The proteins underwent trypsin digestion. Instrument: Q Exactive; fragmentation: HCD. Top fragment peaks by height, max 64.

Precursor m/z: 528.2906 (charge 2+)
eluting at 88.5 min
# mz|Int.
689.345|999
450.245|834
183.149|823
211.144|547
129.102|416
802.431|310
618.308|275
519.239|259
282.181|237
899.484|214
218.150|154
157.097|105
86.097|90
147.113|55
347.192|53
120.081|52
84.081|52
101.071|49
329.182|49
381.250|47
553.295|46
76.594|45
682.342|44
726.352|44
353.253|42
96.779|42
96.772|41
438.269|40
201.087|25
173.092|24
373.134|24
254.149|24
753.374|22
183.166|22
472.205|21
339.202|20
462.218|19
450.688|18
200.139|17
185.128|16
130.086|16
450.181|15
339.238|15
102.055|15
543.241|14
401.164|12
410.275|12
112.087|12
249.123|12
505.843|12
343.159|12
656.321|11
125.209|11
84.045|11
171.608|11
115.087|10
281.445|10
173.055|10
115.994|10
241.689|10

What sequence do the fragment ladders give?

With a charge of 2+, the precursor at m/z 528.2906 amounts to 1054.567 Da as a neutral molecule.

y series, reading in from the C-terminus, initial value water plus a proton (19.018):
y1 147.113: +128.095 = K
y2 218.150: +71.037 = A
y3 347.192: +129.042 = E
y4 462.218: +115.026 = D
y5 519.239: +57.021 = G
y6 618.308: +99.069 = V
y7 689.345: +71.037 = A
y8 802.431: +113.086 = L/I
y9 899.484: +97.053 = P
The whole peptide (MH+) lies 156.09 above the last y ion, matching a gap that may be R, or G + V (this step gives no order)

b series, read from the N-terminus, starting from a proton (1.007):
b ion 157.097: +156.090 = a gap that may be R, or G + V (this step gives no order)
b ion 254.149: +97.052 = P
b ion 438.269: +184.120 = a gap that may be A + L/I (this step gives no order)

Partial sequence: [gap 156.090]PLAVGDEAK. L is written for L/I.

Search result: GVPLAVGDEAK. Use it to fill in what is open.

Gap 156.090 -> GV (156.090)
Calculated mass 1054.566 Da; observed 1054.567 Da.

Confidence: very strong, 99%
Annotation: 147.113: y1 +K; 218.150: y2 +A; 347.192: y3 +E; 462.218: y4 +D; 519.239: y5 +G; 618.308: y6 +V; 689.345: y7 +A; 802.431: y8 +L; 899.484: y9 +P; 450.245: y9^2; 157.097: b2 +GV; 254.149: b3 +P; 438.269: b5 +LA; 130.086: y1-17; 200.139: y2-18; 329.182: y3-18; 129.102: a2; 410.275: a5; 173.055: internal-GD; 173.092: internal-EA-28; 183.149: internal-PL-28; 185.128: internal-LA; 201.087: internal-EA; 211.144: internal-PL; 282.181: internal-PLA; 343.159: internal-AVGD; 373.134: internal-GDEA; 381.250: internal-VPLA; 401.164: internal-VGDE; 553.295: internal-PLAVGD; 84.045: imm E-18; 84.081: imm K-17; 86.097: imm L/I; 102.055: imm E